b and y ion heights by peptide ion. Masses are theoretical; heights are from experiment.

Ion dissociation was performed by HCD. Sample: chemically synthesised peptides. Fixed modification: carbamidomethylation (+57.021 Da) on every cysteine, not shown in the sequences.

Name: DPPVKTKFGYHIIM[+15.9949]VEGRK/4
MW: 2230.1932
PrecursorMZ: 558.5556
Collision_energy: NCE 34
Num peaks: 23
147.113 999 y1+
213.087 361 b2+
360.235 265 y3+
368.195 108 y6++
424.737 83 y7++
481.279 109 y8++
489.278 441 y4+
549.808 372 y9++
588.346 387 y5+
608.338 190 y15+++
631.340 160 y10++
635.833 125 b11++
641.361 192 y16+++
659.850 145 y11++
673.712 626 y17+++
733.385 283 y12++
735.382 400 y6+
797.432 125 y13++
847.956 197 y14++
848.466 450 y7+
912.003 186 y15++
961.538 217 y16++
961.550 217 y8+

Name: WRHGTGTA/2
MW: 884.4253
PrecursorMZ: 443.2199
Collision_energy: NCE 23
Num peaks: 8
191.103 213 y2+
343.188 336 b2+
348.172 646 b6++
398.696 999 b7++
543.252 378 y6+
638.316 345 b5+
695.337 458 b6+
796.385 191 b7+

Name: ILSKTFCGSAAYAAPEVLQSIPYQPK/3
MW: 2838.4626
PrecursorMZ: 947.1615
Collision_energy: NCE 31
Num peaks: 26
147.113 80 y1+
227.175 109 b2+
244.166 417 y2+
372.224 63 y3+
497.755 27 b9++
533.273 81 b10++
535.287 32 y4+
543.350 27 b5+
568.792 77 b11++
632.340 999 y5+
650.324 47 b12++
685.842 52 b13++
699.885 79 y12++
745.424 120 y6+
832.456 187 y7+
850.449 39 b7+
960.515 151 y8+
995.518 40 y19++
1065.540 56 b10+
1073.599 189 y9+
1136.577 156 b11+
1172.667 75 y10+
1299.640 34 b12+
1370.677 60 b13+
1398.763 281 y12+
1441.714 129 b14+

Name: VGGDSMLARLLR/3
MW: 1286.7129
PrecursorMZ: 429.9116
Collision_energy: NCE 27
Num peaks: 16
157.097 30 b2+
175.119 19 y1+
214.119 3 b3+
288.203 2 y2+
314.716 2 y5++
329.146 2 b4+
371.258 4 y6++
401.287 3 y3+
436.779 6 y7++
480.295 107 y8++
537.808 19 y9++
557.308 3 b11++
566.319 199 y10++
594.830 999 y11++
628.425 1 y5+
741.509 1 y6+

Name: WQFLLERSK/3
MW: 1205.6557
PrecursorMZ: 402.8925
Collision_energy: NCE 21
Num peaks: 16
147.113 15 y1+
195.627 21 y3++
234.145 14 y2+
260.148 14 y4++
315.145 167 b2+
316.690 74 y5++
373.232 122 y6++
390.246 51 y3+
446.766 999 y7++
462.214 55 b3+
510.795 690 y8++
519.289 203 y4+
530.782 36 b8++
575.298 28 b4+
632.373 256 y5+
745.457 65 y6+